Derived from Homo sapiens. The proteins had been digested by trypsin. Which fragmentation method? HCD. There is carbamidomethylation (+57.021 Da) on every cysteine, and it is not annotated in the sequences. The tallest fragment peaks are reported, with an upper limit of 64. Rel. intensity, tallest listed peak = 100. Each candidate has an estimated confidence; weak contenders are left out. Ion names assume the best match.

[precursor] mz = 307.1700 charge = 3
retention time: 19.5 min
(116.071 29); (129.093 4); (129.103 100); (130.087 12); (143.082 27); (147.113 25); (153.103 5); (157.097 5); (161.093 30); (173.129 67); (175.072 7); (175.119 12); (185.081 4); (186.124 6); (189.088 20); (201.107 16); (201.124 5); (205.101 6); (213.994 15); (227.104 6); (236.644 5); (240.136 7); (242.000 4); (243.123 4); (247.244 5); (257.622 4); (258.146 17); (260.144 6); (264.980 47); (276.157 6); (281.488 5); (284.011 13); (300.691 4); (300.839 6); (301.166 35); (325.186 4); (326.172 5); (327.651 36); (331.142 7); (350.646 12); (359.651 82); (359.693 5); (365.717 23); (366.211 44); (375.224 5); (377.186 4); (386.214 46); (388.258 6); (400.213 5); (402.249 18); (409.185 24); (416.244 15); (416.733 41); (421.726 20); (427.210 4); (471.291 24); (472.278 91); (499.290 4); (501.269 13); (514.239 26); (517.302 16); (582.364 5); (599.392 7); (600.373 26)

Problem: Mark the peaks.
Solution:
129.103  y1-18
130.087  y1-17
147.113  y1
161.093  a2
189.088  b2
236.644  y4(2+)
258.146  y2-18
276.157  y2
300.691  y5(2+)
301.166  prec-18(3+)
326.172  internal-PVQ[Deamidated]
366.211  y6(2+)
375.224  y3
416.733  y7(2+)
472.278  y4
600.373  y5

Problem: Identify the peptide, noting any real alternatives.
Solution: STMKPVQ[Deamidated]K
Est. probability: 0.99

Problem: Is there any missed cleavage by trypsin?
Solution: No, none.

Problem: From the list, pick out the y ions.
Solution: y1, y2, y3, y4, y5, y6 and y7.

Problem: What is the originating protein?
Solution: Endoplasmic reticulum chaperone BiP (HSPA5, P11021), residues 337 to 344.